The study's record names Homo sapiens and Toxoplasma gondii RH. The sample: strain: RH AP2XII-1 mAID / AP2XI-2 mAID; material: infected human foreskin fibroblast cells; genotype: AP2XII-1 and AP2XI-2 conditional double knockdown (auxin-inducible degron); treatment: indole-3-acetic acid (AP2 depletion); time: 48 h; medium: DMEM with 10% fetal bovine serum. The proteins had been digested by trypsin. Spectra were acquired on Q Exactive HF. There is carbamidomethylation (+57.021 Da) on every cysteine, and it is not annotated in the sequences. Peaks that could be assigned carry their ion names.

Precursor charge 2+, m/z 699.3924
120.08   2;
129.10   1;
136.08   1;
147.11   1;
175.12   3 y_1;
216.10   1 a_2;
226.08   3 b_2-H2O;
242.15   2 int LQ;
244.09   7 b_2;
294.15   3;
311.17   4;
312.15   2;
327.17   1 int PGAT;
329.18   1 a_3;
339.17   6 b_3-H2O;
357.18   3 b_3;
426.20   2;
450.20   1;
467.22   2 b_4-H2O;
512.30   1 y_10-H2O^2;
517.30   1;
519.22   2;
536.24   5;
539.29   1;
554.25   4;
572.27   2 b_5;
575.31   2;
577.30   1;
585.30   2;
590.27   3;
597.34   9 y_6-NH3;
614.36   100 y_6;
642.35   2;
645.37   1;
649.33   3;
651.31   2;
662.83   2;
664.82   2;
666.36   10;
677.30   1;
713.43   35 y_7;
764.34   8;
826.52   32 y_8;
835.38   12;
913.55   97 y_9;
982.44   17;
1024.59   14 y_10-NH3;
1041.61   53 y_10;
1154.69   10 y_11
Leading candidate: ENLQSLVPGATLR 0.99
Modifications: none
Chemical formula: C60H104N18O20
Calculated mass: 1396.7674 Da
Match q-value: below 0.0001
Protein: SAG-related sequence SRS44 (BN1205_081610, B9QEX1)